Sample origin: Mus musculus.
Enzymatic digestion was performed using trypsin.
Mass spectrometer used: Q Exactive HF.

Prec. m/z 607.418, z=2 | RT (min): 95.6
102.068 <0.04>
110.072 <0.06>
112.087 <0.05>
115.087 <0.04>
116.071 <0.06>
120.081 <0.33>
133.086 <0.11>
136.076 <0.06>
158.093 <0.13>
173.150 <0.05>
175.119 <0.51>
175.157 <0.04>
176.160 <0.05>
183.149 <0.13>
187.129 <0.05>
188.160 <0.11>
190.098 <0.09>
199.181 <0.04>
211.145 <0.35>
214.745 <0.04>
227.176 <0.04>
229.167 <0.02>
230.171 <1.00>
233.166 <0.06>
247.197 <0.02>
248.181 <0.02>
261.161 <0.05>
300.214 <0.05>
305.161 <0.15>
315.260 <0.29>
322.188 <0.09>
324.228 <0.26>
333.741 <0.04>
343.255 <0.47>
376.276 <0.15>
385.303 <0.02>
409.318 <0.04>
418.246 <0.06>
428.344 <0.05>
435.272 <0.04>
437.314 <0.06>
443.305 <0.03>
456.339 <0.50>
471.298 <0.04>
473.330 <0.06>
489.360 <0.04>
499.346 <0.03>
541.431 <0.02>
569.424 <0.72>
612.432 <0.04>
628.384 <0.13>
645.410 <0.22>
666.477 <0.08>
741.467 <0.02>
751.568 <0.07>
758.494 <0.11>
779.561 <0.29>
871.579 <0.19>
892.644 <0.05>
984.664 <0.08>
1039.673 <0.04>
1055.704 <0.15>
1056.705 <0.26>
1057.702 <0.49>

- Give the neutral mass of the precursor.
  A neutral mass of 1212.821 Da follows from (m/z − 1.00728) × 2.

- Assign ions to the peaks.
  175.119 y1, 322.188 y2, 435.272 y3, 645.410 y5, 758.494 y6, 871.579 y7, 343.255 b1, 456.339 b2, 569.424 b3, 666.477 b4, 779.561 b5, 892.644 b6, 158.093 y1-NH3, 305.161 y2-NH3, 418.246 y3-NH3, 628.384 y5-NH3, 741.467 y6-NH3, 315.260 a1, 428.344 a2, 541.431 a3, 751.568 a5, 183.149 LP-CO internal, 199.181 IL-CO internal, 211.145 LP internal, 227.176 IL internal, 233.166 IF-CO internal, 261.161 IF internal, 324.228 ILP internal, 437.314 ILPL internal, 471.298 PLIF internal, 112.087 immonium R-NH3, 120.081 immonium F, 230.171 cleaved tag

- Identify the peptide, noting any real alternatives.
  (+229.16)-LILPLIFR
Assignment confidence: 0.99

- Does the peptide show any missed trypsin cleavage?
  Missed cleavages: none.

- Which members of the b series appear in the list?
  b1, b2, b3, b4, b5 and b6.

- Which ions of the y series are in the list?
  y1, y2, y3, y5, y6 and y7.